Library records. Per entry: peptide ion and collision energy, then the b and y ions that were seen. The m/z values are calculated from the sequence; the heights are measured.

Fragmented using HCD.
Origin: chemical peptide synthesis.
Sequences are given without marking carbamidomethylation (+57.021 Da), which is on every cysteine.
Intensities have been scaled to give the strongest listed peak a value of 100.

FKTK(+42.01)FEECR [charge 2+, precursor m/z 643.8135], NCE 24
175.12: 5 (y1)
276.17: 45 (b2)
335.15: 13 (y2)
377.22: 11 (b3)
464.19: 11 (y3)
506.23: 13 (y7^2)
547.32: 13 (b4)
570.28: 33 (y8^2)
593.23: 17 (y4)
694.39: 3 (b5)
740.30: 34 (y5)
823.43: 2 (b6)
910.41: 24 (y6)
952.48: 7 (b7)
1011.46: 100 (y7)
1112.51: 2 (b8)

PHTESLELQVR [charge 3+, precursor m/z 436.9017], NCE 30
175.12: 28 (y1)
233.11: 3 (b4^2)
235.12: 39 (b2)
258.17: 5 (y4^2)
274.19: 28 (y2)
276.62: 5 (b5^2)
336.17: 6 (b3)
402.25: 65 (y3)
465.21: 13 (b4)
515.33: 100 (y4)
552.24: 46 (b5)
644.37: 72 (y5)
665.33: 18 (b6)
757.46: 4 (y6)
794.37: 20 (b7)

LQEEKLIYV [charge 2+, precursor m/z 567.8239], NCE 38
118.09: 41 (y1)
242.15: 80 (b2)
281.15: 100 (y2)
371.19: 18 (b3)
628.33: 32 (b5)
741.41: 68 (b6)
854.50: 24 (b7)

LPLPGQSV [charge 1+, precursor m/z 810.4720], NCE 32
211.14: 11 (b2)
324.23: 3 (b3)
333.18: 4 (y3)
390.20: 2 (y4)
421.28: 2 (b4)
478.30: 2 (b5)
487.25: 100 (y5)
600.34: 9 (y6)
606.36: 5 (b6)
693.39: 2 (b7)
697.39: 6 (y7)

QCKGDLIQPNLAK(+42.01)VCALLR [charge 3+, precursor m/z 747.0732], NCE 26
175.12: 20 (y1)
288.20: 6 (y2)
401.29: 5 (y3)
451.27: 7 (y7^2)
472.24: 13 (b8^2)
472.32: 6 (y4)
486.79: 6 (y8^2)
632.35: 31 (y5)
634.33: 5 (b11^2)
648.88: 100 (y11^2)
702.32: 6 (b6)
731.42: 42 (y6)
815.41: 18 (b7)
901.53: 58 (y7)
943.47: 23 (b8)
972.57: 60 (y8)
1085.65: 14 (y9)
1199.69: 7 (y10)
1296.75: 49 (y11)

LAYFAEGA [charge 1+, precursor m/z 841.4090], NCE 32
147.08: 3 (y2)
185.13: 17 (b2)
276.12: 19 (y3)
347.16: 18 (y4)
348.19: 100 (b3)
494.22: 20 (y5)
495.26: 26 (b4)
566.30: 21 (b5)
657.29: 12 (y6)
695.34: 18 (b6)

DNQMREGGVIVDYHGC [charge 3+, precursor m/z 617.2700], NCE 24
179.05: 20 (y1)
230.08: 8 (b2)
236.07: 2 (y2)
323.14: 2 (b5^2)
358.14: 5 (b3)
373.13: 12 (y3)
375.65: 16 (y6^2)
432.19: 27 (y7^2)
444.69: 11 (b8^2)
481.72: 2 (y8^2)
494.22: 26 (b9^2)
536.19: 22 (y4)
550.76: 13 (b10^2)
600.30: 4 (b11^2)
645.28: 3 (b5)
651.22: 69 (y5)
657.81: 2 (b12^2)
681.32: 11 (y12^2)
746.84: 22 (y13^2)
750.29: 100 (y6)
774.32: 3 (b6)
810.87: 23 (y14^2)
831.34: 3 (b7)
863.37: 44 (y7)
888.36: 35 (b8)
987.43: 76 (b9)
1019.46: 2 (y9)
1100.52: 15 (b10)

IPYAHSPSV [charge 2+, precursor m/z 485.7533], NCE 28
118.09: 3 (y1)
205.12: 2 (y2)
211.14: 5 (b2)
302.17: 11 (y3)
389.20: 5 (y4)
427.21: 5 (b8^2)
429.21: 100 (y8^2)
526.26: 3 (y5)
582.30: 2 (b5)
597.30: 4 (y6)
669.34: 4 (b6)
760.36: 13 (y7)
853.42: 2 (b8)
857.42: 23 (y8)